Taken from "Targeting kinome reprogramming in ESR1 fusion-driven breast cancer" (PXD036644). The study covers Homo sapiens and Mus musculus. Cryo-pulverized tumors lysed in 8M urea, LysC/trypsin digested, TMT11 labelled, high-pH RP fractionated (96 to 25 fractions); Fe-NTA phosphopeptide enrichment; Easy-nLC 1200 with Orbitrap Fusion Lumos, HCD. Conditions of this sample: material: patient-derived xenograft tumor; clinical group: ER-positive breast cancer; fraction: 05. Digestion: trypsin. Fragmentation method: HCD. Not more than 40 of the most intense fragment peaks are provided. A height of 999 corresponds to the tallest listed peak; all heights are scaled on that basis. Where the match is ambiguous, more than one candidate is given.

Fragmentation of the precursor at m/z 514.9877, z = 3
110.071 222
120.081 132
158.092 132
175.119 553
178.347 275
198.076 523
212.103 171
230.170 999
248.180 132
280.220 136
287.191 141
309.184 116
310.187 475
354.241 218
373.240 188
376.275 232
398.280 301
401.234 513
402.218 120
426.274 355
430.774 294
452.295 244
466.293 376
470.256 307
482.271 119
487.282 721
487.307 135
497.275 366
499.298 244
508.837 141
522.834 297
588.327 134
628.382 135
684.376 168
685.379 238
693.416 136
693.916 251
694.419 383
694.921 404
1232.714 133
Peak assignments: 158.092 y1-NH3, 175.119 y1, 230.170 whole tag, 430.774 b3(2+), 466.293 b4(2+), 470.256 y8-NH3(2+), 482.271 y4-NH3, 499.298 y4, 522.834 b5(2+), 628.382 b7(2+)
Putative peptide: [TMT6plex]-K[TMT6plex]LC[Carbamidomethyl]AIPNLR, near certain, 99%
Monoisotopic mass: 1541.9481 Da; Share of listed intensity explained: 31%; Bond coverage: 5 of 8; From protein: Albumin (Alb, P07724); Position in protein: 97-105; Organism: Mus musculus; Neutral mass: 1541.941 Da; Cleavage: one end was not made by the enzyme